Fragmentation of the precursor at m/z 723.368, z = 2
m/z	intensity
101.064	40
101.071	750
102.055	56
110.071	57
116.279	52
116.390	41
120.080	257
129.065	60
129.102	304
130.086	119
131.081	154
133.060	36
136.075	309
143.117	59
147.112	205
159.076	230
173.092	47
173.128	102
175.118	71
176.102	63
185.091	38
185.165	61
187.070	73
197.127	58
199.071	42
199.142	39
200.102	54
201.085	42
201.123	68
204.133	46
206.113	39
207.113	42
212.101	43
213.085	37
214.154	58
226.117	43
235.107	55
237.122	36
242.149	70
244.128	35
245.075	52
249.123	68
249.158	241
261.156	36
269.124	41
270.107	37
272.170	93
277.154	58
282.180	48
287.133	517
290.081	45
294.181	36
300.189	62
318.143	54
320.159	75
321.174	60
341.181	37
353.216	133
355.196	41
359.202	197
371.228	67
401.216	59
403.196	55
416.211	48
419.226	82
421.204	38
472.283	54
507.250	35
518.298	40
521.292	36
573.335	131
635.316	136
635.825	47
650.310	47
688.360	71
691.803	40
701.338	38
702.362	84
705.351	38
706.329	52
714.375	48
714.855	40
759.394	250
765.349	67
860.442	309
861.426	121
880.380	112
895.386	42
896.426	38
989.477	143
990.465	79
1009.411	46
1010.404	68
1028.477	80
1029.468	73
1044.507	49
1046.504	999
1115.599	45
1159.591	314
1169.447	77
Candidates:
#1 SAQIGQ(deam)TGETISPR, near certain
Elemental formula: C59H100N18O24
Explained intensity: 44%
Observed mass: 1444.721 Da
Peak assignments: 1046.50 is y10, 101.07 is imm. Q, 287.13 is b3, 1159.59 is y11, 860.44 is y8, 759.39 is y7, 159.08 is b2, 359.20 is y3, 131.08 is a2, 989.48 is y9, 635.32 is y12-H2O++, 573.34 is y5, 272.17 is y2, 175.12 is y1, 102.06 is imm. E, 472.28 is y4, 269.12 is b3-H2O, 270.11 is b3-NH3

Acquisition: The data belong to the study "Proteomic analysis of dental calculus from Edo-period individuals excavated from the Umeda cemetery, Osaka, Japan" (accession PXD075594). Sample conditions: organism: Homo sapiens; material: dental calculus (archaeological). Peptides were produced with trypsin as the protease. Fragmentation: HCD; instrument: Q Exactive Plus.